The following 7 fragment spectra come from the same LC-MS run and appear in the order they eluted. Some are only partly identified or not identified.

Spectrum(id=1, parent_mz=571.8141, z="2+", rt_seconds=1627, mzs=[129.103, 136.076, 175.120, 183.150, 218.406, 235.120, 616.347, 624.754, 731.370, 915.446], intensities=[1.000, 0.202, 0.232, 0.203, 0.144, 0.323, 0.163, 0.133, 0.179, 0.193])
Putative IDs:
1. KVPSDAGEALR | good, 90%
Fragment ions: 175.120 (y1), 616.347 (y6), 731.370 (y7), 915.446 (y9)

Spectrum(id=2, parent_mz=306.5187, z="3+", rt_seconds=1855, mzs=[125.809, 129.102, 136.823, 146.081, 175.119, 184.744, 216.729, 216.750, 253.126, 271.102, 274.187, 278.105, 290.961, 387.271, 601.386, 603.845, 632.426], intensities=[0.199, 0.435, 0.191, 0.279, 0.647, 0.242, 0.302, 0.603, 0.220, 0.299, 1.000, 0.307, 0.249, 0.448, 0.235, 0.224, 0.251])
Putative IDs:
1. KDVTSLVR | fair, 80%
2. something else | speculative, 20%
Fragment ions: 175.119 (y1), 274.187 (y2), 387.271 (y3)

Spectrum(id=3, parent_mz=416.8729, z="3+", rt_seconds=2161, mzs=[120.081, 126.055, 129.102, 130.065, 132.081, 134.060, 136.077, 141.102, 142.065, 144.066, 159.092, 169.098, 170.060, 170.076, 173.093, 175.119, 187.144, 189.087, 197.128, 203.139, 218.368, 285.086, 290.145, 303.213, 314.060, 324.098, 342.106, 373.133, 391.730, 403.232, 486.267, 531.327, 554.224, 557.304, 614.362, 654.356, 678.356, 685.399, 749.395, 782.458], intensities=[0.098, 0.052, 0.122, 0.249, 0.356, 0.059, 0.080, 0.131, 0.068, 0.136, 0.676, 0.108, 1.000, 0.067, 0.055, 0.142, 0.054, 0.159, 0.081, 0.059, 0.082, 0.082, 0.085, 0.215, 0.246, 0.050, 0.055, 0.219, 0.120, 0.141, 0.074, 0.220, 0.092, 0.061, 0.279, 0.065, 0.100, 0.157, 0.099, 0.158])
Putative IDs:
1. WDTPAM[+15.9949]IDRK | good, 90%
Fragment ions: 129.102 (y1-H2O), 159.092 (imm(W)), 303.213 (y2), 531.327 (y4), 614.362 (y5-CH4SO), 678.356 (y5), 685.399 (y6-CH4SO), 749.395 (y6)

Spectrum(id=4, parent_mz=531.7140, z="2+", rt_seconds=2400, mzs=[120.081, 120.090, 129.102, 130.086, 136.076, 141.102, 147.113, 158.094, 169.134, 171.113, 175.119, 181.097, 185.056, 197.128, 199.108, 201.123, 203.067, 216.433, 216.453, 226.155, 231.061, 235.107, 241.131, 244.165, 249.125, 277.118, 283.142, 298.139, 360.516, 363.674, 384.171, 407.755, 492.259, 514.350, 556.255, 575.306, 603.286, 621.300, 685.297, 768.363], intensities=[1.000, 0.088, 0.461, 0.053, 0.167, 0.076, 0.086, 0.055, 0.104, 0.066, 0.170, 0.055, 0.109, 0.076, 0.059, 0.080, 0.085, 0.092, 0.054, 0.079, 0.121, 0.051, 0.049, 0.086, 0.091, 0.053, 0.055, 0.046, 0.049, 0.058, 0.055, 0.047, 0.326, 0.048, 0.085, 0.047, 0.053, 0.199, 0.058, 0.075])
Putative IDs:
1. DDFESFM[+15.9949]R | fair, 80%
2. something else | speculative, 20%
Fragment ions: 120.081 (imm(F)), 158.094 (y1-NH3), 175.119 (y1), 203.067 (a2), 231.061 (b2), 492.259 (y4-CH4SO), 556.255 (y4), 621.300 (y5-CH4SO), 685.297 (y5), 768.363 (y6-CH4SO)

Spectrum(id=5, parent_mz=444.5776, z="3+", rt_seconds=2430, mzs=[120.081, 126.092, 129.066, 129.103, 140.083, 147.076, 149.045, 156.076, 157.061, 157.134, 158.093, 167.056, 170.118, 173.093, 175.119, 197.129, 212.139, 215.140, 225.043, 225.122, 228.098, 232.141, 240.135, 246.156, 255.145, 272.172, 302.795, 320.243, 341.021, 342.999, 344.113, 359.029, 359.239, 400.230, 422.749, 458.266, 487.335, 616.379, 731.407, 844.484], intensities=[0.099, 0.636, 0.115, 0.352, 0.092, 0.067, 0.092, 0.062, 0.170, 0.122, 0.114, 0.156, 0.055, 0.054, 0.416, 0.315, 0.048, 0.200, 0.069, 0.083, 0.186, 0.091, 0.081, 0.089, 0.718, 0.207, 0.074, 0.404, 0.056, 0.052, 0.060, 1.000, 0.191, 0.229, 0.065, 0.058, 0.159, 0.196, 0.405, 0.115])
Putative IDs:
1. ELSSALDEKIAR | firm, 99%
Fragment ions: 158.093 (y1-NH3), 175.119 (y1), 215.140 (a2), 225.122 (b2-H2O), 246.156 (y2), 359.239 (y3), 422.749 (y7^2), 458.266 (y8^2), 487.335 (y4), 616.379 (y5), 731.407 (y6), 844.484 (y7)

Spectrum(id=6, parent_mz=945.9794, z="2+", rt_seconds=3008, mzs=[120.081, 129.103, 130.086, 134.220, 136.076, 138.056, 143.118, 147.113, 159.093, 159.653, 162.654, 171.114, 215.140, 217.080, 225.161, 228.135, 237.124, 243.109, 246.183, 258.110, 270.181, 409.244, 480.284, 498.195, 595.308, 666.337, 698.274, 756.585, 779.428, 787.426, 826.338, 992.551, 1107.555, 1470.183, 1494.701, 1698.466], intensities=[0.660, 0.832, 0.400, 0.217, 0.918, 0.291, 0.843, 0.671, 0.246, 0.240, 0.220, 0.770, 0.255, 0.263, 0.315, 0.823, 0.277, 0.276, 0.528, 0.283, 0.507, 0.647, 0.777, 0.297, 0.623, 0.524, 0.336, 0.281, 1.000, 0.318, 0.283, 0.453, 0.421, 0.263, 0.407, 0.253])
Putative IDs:
1. GLVQGGSNADNVLADAYVK | firm, 99%
Fragment ions: 129.103 (y1-H2O), 130.086 (y1-NH3), 136.076 (imm(Y)), 143.118 (a2), 147.113 (y1), 171.114 (b2), 228.135 (int. VQ), 243.109 (int. QGG), 246.183 (y2), 258.110 (int. ADA), 270.181 (b3), 409.244 (y3), 480.284 (y4), 595.308 (y5), 666.337 (y6), 779.428 (y7), 992.551 (y9), 1107.555 (y10)

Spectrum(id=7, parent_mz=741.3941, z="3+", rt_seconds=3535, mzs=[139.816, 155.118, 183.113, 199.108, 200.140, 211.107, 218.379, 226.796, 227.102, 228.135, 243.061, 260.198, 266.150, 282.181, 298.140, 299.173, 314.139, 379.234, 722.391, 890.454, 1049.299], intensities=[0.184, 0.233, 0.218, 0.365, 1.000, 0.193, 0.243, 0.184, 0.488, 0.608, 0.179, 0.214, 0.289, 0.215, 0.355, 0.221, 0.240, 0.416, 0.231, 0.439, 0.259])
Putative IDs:
1. NLAASPPAILSPEAPEFADALK | tentative, 60%
2. something else | tentative, 40%
Fragment ions: 199.108 (int. PE-CO), 200.140 (a2), 211.107 (b2-NH3), 227.102 (int. PE), 228.135 (b2), 260.198 (y2), 266.150 (int. PPA), 282.181 (int. PAI), 298.140 (int. PEA), 299.173 (b3), 379.234 (int. PPAI), 722.391 (b8), 890.454 (y8)

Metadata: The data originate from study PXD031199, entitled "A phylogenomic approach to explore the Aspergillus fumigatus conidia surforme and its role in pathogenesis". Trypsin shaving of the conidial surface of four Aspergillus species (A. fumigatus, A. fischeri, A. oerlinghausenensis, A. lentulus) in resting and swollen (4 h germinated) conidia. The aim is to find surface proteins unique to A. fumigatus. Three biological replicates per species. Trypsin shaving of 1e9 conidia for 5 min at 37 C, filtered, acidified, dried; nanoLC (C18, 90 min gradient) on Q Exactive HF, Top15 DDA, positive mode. Conditions of this sample: material: conidial surface peptides (trypsin shaving); medium: potato dextrose agar. Proteins were subjected to digestion with trypsin. The experiment used Q Exactive HF as its mass spectrometer.